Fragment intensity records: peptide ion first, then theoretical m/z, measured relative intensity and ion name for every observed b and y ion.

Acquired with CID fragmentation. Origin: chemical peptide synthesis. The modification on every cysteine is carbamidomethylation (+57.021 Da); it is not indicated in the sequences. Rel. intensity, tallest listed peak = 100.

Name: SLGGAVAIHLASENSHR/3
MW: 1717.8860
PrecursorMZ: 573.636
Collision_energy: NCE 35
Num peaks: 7
201.123 3 b2
556.309 4 b7
617.818 6 y11^2
667.352 9 y12^2
702.871 3 y13^2
731.381 5 y14^2
759.892 100 y15^2

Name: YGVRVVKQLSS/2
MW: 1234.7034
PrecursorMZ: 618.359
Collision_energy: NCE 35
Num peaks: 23
193.082 2 y2
221.092 2 b2
288.169 2 b5^2
306.166 2 y3
380.732 4 y7^2
401.750 5 b7^2
434.225 6 y4
458.782 3 y8^2
465.780 35 b8^2
476.262 13 b4
508.317 33 y9^2
522.322 85 b9^2
536.827 6 y10^2
562.320 22 y5
565.838 41 b10^2
575.330 36 b5
661.388 3 y6
674.398 100 b6
760.456 3 y7
802.493 65 b7
916.557 3 y8
930.552 27 b8
1043.636 4 b9

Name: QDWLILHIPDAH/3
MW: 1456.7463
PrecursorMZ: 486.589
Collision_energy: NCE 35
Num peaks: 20
156.077 5 y1
227.114 37 y2
244.093 2 b2
345.172 14 y6^2
401.714 50 y7^2
430.172 5 b3
439.194 29 y4
453.745 4 b7^2
458.256 100 y8^2
510.287 4 b8^2
514.798 23 y9^2
543.256 1 b4
552.278 9 y5
607.838 82 y10^2
616.327 19 b10^2
651.846 4 b11^2
656.340 2 b5
665.351 6 y11^2
689.337 6 y6
802.421 2 y7

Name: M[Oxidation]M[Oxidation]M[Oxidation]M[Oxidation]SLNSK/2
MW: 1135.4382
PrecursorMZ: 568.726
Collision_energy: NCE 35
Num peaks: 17
231.140 8 y4^2
234.145 62 y2
295.078 23 b2
348.188 88 y3
421.691 38 y7^2
442.113 23 b3
461.272 35 y4
495.209 50 y8^2
548.304 100 y5
589.149 27 b4
676.181 15 b5
695.339 73 y6
789.265 58 b6
842.375 73 y7
903.308 62 b7
989.410 31 y8
990.340 42 b8

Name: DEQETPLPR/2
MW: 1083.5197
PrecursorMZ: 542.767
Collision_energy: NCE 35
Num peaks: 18
175.119 2 y1
241.658 2 y4^2
245.077 12 b2
272.172 34 y2
292.182 2 y5^2
373.135 14 b3
385.256 4 y3
420.732 58 y7^2
482.309 100 y4
485.254 5 y8^2
502.178 36 b4
583.356 50 y5
603.226 52 b5
700.278 2 b6
712.399 34 y6
813.362 23 b7
840.457 18 y7
910.415 2 b8

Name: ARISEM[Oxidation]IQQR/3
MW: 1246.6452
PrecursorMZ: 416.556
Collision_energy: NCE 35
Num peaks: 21
175.119 8 y1
216.122 8 y3^2
228.146 5 b2
272.664 15 y4^2
303.178 33 y2
341.230 5 b3
346.181 33 y5^2
352.673 100 b6^2
409.215 13 b7^2
410.703 8 y6^2
428.262 8 b4
431.236 100 y3
473.245 38 b8^2
510.761 5 y8^2
537.274 15 b9^2
544.320 46 y4
557.304 26 b5
588.811 85 y9^2
691.356 5 y5
704.340 44 b6
817.424 8 b7